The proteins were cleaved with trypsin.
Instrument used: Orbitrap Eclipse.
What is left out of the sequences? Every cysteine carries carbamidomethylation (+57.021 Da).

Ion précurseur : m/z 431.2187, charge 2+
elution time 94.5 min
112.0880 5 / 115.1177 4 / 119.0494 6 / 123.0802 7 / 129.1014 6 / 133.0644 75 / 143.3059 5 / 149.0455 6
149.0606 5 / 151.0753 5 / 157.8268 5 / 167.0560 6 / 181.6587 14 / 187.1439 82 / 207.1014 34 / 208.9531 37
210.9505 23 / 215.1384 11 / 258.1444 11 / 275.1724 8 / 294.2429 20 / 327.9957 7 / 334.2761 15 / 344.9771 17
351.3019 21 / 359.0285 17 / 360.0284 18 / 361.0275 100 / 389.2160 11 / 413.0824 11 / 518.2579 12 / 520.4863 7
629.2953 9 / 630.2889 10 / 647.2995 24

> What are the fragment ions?
275.1724: y2+ +QK
389.2160: y3+ +N
518.2579: y4+ +E
647.2995: y5+ +E
215.1384: b2+ +TL
129.1014: y1-H2O+
258.1444: y2-NH3+
629.2953: y5-H2O+
187.1439: a2+

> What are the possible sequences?
TLEENQK 0.99

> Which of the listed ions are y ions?
y2, y3, y4 and y5.

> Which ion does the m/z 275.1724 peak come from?
The ion y2+ accounts for m/z 275.1724: the last 2 residues (QK), charge 1+.

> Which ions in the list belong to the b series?
b2.